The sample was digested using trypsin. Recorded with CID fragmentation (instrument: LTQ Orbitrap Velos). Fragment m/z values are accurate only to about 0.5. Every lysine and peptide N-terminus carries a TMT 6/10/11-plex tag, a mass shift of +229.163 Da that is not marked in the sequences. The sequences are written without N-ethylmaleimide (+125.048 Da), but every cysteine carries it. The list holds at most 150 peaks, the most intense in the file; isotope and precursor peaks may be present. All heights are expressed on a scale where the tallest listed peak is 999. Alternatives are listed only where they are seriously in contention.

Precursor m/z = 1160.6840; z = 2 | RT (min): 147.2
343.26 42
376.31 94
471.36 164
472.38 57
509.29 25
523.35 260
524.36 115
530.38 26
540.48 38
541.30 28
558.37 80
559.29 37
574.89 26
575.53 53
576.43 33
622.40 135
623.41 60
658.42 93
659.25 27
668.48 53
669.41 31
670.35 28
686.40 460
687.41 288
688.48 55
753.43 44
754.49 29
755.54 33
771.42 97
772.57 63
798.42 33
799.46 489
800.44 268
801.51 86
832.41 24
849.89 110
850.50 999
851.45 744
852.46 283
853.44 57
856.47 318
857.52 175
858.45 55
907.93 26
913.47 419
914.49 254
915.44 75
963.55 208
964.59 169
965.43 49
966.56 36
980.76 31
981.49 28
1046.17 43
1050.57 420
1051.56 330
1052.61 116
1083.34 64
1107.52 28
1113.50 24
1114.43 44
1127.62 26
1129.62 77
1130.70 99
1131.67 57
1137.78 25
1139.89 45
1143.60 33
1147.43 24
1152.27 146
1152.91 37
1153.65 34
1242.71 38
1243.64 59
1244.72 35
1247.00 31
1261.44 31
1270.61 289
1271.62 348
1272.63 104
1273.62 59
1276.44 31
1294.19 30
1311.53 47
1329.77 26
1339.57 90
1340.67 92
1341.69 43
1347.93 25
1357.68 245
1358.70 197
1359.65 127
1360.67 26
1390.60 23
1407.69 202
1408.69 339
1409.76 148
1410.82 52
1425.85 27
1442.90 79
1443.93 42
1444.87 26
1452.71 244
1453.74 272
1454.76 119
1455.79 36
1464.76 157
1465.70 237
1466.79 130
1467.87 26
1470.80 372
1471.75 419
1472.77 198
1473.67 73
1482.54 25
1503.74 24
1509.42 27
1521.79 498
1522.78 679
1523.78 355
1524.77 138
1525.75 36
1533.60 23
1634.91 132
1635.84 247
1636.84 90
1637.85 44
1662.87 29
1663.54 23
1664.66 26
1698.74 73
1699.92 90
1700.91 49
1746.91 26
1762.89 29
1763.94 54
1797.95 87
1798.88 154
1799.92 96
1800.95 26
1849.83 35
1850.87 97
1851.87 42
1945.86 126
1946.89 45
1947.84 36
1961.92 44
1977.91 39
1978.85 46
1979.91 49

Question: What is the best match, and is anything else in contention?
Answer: IQSQIGGPFLSLPMVFK
Conf.: high

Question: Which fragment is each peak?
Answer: 376.31 y_1, 523.35 y_2, 622.40 y_3, 753.43 y_4, 850.50 y_5, 963.55 y_6, 1050.57 y_7, 1407.69 y_10, 1464.76 y_11, 1521.79 y_12, 1634.91 y_13, 1762.89 y_14, 343.26 b_1, 471.36 b_2, 558.37 b_3, 686.40 b_4, 799.46 b_5, 856.47 b_6, 913.47 b_7, 1270.61 b_10, 1357.68 b_11, 1470.80 b_12, 1797.95 b_15, 832.41 y_5-H2O, 1503.74 y_12-H2O, 668.48 b_4-H2O, 1340.67 b_11-NH3, 1452.71 b_12-H2O, 1453.74 b_12-NH3, 530.38 a_3, 658.42 a_4, 771.42 a_5, 1129.62 a_9, 1242.71 a_10, 1329.77 a_11, 472.38 b_2 isotope, 524.36 y_2 isotope, 559.29 b_3 isotope, 623.41 y_3 isotope, 800.44 b_5 isotope, 857.52 b_6 isotope, 914.49 b_7 isotope, 1051.56 y_7 isotope, 1341.69 b_11-NH3 isotope, 1358.70 b_11 isotope, 1454.76 b_12-NH3 isotope, 1471.75 b_12 isotope

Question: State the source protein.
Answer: Mitochondrial nicotinamide adenine dinucleotide transporter SLC25A51 (Slc25a51, Q5HZI9), residues 240 to 256.

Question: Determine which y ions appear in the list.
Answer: y1, y2, y3, y4, y5, y6, y7, y10, y11, y12, y13 and y14.